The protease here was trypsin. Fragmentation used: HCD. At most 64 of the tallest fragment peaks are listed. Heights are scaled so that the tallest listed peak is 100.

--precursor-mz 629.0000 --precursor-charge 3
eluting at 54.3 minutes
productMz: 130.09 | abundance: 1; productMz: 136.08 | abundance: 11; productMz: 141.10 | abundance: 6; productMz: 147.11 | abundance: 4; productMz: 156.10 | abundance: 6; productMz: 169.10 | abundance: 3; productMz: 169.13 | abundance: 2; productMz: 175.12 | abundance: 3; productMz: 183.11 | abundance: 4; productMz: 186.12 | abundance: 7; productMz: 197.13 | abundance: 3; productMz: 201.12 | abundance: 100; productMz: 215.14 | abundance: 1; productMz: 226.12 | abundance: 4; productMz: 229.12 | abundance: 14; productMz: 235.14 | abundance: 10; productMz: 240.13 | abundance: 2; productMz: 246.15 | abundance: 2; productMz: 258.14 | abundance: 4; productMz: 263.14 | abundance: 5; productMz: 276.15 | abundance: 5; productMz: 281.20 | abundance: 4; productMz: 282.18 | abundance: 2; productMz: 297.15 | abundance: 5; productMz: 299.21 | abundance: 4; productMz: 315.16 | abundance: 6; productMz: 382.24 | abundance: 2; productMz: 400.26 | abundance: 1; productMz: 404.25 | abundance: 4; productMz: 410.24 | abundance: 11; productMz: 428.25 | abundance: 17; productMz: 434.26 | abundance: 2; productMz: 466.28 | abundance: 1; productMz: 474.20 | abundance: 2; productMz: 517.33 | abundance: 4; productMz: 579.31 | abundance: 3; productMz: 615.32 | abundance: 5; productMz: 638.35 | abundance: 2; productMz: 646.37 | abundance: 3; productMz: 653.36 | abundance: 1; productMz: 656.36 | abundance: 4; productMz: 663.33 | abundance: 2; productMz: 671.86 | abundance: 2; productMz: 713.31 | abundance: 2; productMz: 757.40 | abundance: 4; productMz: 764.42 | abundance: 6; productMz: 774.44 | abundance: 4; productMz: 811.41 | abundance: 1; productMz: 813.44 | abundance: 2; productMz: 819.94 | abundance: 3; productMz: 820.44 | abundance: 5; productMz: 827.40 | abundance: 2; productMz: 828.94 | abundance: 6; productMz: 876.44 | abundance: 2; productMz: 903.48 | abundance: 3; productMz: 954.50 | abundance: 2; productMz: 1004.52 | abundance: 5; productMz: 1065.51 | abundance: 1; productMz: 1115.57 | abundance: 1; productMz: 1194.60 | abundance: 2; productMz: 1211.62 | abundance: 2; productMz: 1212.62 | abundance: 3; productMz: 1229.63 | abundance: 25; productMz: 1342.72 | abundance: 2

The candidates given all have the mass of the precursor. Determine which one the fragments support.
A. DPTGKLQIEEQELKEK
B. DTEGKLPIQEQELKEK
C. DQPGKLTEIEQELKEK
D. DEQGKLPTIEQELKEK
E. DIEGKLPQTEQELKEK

The answer is DIEGKLPQTEQELKEK, option E.

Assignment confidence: 0.99
Annotated peaks:
y1 +K 147.11
y2 +E 276.15
y3 +K 404.25
y4 +L 517.33
y5 +E 646.37
y6 +Q 774.44
y7 +E 903.48
y8 +T 1004.52
y10 +PQ 1229.63
y10++ 615.32
y11 +L 1342.72
y11++ 671.86
y13++ +GK 764.42
y14++ +E 828.94
b2 +DI 229.12
b6 656.36
y1-NH3 130.09
y2-H2O 258.14
y6-NH3 757.40
y9-NH3 1115.57
y10-H2O 1211.62
y10-NH3 1212.62
y14-H2O++ 819.94
y14-NH3++ 820.44
b5-H2O++ 263.14
b6-H2O 638.35
a2 201.12
int. GK 186.12
int. PQ 226.12
int. EGK-H2O 297.15
int. GKL 299.21
int. EGK 315.16
int. IEGK 428.25
int. PQTEQE 713.31